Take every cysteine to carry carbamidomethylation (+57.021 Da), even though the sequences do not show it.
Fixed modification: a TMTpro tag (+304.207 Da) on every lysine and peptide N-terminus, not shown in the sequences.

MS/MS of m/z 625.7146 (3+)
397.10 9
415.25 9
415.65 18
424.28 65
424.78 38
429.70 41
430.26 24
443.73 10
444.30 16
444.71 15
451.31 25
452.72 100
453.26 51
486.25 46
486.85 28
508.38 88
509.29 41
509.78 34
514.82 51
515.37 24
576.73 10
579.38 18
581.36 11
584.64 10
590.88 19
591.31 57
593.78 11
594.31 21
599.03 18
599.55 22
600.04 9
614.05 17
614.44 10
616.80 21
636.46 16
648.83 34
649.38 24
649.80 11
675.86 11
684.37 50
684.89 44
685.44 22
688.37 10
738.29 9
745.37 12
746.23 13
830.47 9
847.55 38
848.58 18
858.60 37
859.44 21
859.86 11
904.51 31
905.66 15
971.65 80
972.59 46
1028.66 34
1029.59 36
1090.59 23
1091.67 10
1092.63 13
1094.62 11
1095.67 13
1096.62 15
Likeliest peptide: NGIVGIIGPNGAGK
How sure: 99%
Mods: only the fixed ones | Elemental formula: C71[13C]14H145N19[15N]4O23 | Monoisotopic mass: 1874.1235 Da | Bond coverage: 8 of 13 | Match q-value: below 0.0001 | Protein: Energy-dependent translational throttle protein EttA (ettA, A0A291Q8M3) | Stretches of unproven order: N1-V4, G5-I6, P9-N10
Fragment annotation: y7²⁺ = 452.72 | y2 = 508.38 | b7 = 971.65 | y6²⁺ = 424.28 | b8²⁺ = 514.82 | b12²⁺ = 684.37 | b7+i = 972.59 | b7²⁺ = 486.25 | y6 = 847.55 | b6 = 858.60 | b11²⁺ = 648.83 | y8²⁺ = 509.78 | b8 = 1028.66 | y7 = 904.51 | y1 = 451.31 | y10²⁺ = 594.31 | b6+i = 859.44 | y3 = 579.38 | y6+i = 848.58 | y4 = 636.46 | y7+i = 905.66 | b4 = 688.37

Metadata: Species: Streptomyces formicae. Sample details: material: whole-cell biomass; medium: SFM agar; time: 5 days growth. The protease here was trypsin. Tandem mass spectra were obtained on Orbitrap Eclipse by means of CID fragmentation. MS2 resolution: low (0.5 m/z tolerance).